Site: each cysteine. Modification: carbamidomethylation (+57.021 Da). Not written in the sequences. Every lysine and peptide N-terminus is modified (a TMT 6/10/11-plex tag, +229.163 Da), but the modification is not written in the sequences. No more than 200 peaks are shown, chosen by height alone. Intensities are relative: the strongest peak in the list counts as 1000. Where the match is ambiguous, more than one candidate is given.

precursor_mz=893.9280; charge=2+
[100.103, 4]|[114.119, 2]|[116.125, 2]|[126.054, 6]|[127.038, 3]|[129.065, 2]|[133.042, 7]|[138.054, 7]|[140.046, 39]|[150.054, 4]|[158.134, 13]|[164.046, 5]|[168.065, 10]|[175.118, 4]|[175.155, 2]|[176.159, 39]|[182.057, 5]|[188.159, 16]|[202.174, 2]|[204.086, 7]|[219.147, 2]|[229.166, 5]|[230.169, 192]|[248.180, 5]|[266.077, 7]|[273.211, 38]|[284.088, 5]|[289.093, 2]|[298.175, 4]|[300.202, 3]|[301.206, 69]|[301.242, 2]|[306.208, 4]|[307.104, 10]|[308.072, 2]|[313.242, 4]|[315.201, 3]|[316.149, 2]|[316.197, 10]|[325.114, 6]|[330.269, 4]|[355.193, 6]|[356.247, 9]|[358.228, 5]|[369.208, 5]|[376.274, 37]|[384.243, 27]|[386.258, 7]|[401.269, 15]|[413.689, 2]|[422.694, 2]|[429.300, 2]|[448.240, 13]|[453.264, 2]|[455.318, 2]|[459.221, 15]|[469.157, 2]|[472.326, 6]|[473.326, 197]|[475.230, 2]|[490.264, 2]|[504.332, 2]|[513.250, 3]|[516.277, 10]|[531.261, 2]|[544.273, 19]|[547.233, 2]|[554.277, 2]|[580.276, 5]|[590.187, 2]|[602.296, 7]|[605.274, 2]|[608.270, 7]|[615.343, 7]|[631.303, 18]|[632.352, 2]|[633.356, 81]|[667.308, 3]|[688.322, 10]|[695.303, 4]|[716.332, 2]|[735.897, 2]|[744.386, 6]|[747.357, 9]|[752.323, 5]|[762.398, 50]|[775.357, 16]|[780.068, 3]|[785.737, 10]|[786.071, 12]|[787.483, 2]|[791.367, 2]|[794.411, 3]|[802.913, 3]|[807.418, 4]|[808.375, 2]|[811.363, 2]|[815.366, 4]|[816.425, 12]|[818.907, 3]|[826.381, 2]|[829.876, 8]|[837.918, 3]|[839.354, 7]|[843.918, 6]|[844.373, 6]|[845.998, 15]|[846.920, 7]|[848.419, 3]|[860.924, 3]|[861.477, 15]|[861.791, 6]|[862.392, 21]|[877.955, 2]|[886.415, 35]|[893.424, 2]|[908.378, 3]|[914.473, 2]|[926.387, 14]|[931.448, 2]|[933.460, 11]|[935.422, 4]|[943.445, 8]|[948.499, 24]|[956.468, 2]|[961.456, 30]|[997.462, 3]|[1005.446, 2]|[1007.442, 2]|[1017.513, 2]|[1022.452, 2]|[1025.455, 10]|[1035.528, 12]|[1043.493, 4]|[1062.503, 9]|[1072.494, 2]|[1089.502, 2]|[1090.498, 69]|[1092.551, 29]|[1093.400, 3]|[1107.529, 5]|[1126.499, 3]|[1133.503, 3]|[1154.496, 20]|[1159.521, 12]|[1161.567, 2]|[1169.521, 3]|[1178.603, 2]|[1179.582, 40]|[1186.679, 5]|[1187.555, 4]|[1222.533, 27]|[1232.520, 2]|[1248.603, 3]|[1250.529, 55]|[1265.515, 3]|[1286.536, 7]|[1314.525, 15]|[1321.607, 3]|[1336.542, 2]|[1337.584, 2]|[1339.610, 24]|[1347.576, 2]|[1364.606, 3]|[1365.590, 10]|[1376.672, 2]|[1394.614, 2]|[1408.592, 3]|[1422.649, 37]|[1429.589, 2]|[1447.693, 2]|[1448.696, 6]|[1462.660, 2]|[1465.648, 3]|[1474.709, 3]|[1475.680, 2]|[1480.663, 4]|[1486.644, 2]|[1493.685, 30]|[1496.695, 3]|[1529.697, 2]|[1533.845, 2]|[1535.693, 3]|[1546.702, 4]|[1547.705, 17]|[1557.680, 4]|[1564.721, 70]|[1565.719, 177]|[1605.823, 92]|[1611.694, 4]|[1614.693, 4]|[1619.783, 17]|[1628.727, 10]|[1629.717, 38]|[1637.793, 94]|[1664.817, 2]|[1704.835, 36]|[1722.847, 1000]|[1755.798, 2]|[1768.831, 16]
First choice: AM[Oxidation]CSGSSVECPK (99%)
Calculated monoisotopic mass: 1785.8465 Da
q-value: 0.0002
Protein: ADAM10 endopeptidase (NEMVEDRAFT_v1g175837, A7SZR7)
Observed mass: 1785.841 Da
Order not fixed by the main ion series: none
Assigned peaks: 133.042 Imm-C(cam), 230.169 tag ion, 273.211 a(1)+, 301.206 b(1)+, 316.149 int(SVE), 376.274 y(1)+, 384.243 b(2)-CH4SO+, 448.240 b(2)+, 455.318 y(2)-H2O+, 473.326 y(2)+, 544.273 b(3)-CH4SO+, 580.276 a(3)+, 608.270 b(3)+, 615.343 y(3)-H2O+, 631.303 b(4)-CH4SO+, 633.356 y(3)+, 667.308 a(4)+, 688.322 b(5)-CH4SO+, 695.303 b(4)+, 744.386 y(4)-H2O+, 752.323 b(5)+, 762.398 y(4)+, 775.357 b(6)-CH4SO+, 811.363 a(6)+, 839.354 b(6)+, 862.392 b(7)-CH4SO+, 908.378 b(7)-H2O+, 926.387 b(7)+, 948.499 y(6)+, 961.456 b(8)-CH4SO+, 997.462 a(8)+, 1007.442 b(8)-H2O+, 1017.513 y(7)-H2O+, 1025.455 b(8)+, 1035.528 y(7)+, 1090.498 b(9)-CH4SO+, 1092.551 y(8)+, 1126.499 a(9)+, 1154.496 b(9)+, 1161.567 y(9)-H2O+, 1179.582 y(9)+, 1250.529 b(10)-CH4SO+, 1286.536 a(10)+, 1314.525 b(10)+, 1321.607 y(10)-H2O+, 1339.610 y(10)+, 1347.576 b(11)-CH4SO+, 1422.649 y(11)-CH4SO+, 1486.644 y(11)+

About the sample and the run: The sample was obtained from Nematostella vectensis. The protease here was trypsin. Measurements were performed with Q Exactive as the instrument.